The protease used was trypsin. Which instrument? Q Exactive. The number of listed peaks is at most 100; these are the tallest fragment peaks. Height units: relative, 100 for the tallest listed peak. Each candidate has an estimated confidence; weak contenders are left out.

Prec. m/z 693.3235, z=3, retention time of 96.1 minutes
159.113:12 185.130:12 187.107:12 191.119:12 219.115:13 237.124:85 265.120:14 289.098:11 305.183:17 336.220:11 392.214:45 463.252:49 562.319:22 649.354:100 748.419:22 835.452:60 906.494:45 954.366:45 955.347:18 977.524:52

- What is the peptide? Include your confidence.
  {"TYSNEC[Carbamidomethyl]QAFAASVSVASTGK": 0.99}

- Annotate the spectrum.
  * 649.354 = y_7
* 237.124 = a_2
* 835.452 = y_9
* 977.524 = y_11
* 463.252 = y_5
* 954.366 = b_8
* 906.494 = y_10
* 392.214 = y_4
* 562.319 = y_6
* 748.419 = y_8
* 305.183 = y_3
* 265.120 = b_2
* 219.115 = AF internal
* 187.107 = y_2-NH3
* 191.119 = AF-CO internal
* 289.098 = C[Carbamidomethyl]Q internal

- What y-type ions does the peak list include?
  y3, y4, y5, y6, y7, y8, y9, y10 and y11.

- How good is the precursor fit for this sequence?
  Against the calculated m/z of 693.3214, the error is +3.1 ppm.

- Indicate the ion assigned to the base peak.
  m/z 649.354 is assigned as y_7, that is, the last 7 residues (SVASTGK), charge 1+.

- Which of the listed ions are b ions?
  b2 and b8.